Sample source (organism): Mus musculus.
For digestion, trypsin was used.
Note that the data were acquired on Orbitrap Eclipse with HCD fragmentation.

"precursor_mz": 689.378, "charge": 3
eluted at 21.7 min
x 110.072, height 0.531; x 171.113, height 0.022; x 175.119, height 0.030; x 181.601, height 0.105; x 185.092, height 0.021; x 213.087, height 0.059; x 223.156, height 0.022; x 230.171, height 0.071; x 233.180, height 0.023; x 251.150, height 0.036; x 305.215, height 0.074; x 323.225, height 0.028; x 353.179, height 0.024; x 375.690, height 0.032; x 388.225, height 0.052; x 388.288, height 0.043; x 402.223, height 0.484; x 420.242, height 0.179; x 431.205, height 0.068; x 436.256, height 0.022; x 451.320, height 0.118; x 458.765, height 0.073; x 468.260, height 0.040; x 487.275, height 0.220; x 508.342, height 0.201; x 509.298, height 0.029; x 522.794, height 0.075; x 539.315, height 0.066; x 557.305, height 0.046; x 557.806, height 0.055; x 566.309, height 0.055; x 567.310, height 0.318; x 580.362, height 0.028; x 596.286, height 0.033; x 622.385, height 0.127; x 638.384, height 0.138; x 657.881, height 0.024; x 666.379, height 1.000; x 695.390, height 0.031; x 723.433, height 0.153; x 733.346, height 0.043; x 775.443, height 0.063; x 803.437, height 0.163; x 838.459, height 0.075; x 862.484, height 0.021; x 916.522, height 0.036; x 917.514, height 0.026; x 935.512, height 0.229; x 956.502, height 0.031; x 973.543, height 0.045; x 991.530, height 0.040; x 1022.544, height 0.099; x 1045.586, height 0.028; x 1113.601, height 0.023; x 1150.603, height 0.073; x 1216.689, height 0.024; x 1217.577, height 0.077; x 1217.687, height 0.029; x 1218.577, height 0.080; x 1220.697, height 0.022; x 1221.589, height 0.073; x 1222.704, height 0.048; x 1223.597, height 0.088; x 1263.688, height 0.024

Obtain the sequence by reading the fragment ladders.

The precursor's neutral mass is 2065.112 Da, given m/z 689.378 and charge 3+.

y series, read from the C-terminus, starting from water plus a proton (19.018):
y1 451.320: +432.302 = K(+304.21)
y2 508.342: +57.022 = G
y3 622.385: +114.043 = N
y4 723.433: +101.048 = T
y5 838.459: +115.026 = D
y6 935.512: +97.053 = P
y7 1022.544: +87.032 = S
y? 1150.603: +128.059 = tentatively Q, or A + G, order unknown
y? 1263.688: +113.085 = L/I
Interval from the last y ion to the full peptide (MH+): 802.43 = a gap that this step does not resolve

b ladder, read from the N-terminal end, beginning with a proton (1.007):
b1 420.242: +419.235 = D with the terminal +304.21
b2 567.310: +147.068 = F
b3 666.379: +99.069 = V
b4 803.437: +137.058 = H
b5 916.522: +113.085 = L/I
b6 973.543: +57.021 = G

Across the two ladders, b 973.543 to the complement of y 1022.544: 71.04 = A

So the match is (+304.21)-DFVHLGASPDTNGK(+304.21), and its mass works out to 2065.109 Da. Caveat: nothing in these steps tells L from I.

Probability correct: 0.99
Ions assigned:
  451.320 y1+
  508.342 y2+
  622.385 y3+
  723.433 y4+
  838.459 y5+
  935.512 y6+
  468.260 y6++
  1022.544 y7+
  1150.603 y9+
  1263.688 y10+
  420.242 b1+
  567.310 b2+
  666.379 b3+
  803.437 b4+
  402.223 b4++
  916.522 b5+
  458.765 b5++
  973.543 b6+
  487.275 b6++
  522.794 b7++
  566.309 b8++
  1113.601 b8-H2O+
  557.305 b8-H2O++
  539.315 a2+
  638.384 a3+
  775.443 a4+
  171.113 internal LG
  185.092 internal SP
  213.087 internal PD
  223.156 internal HL-CO
  251.150 internal HL
  110.072 H immonium
  305.215 cleaved tag
  557.806 b8-H2O++ M+1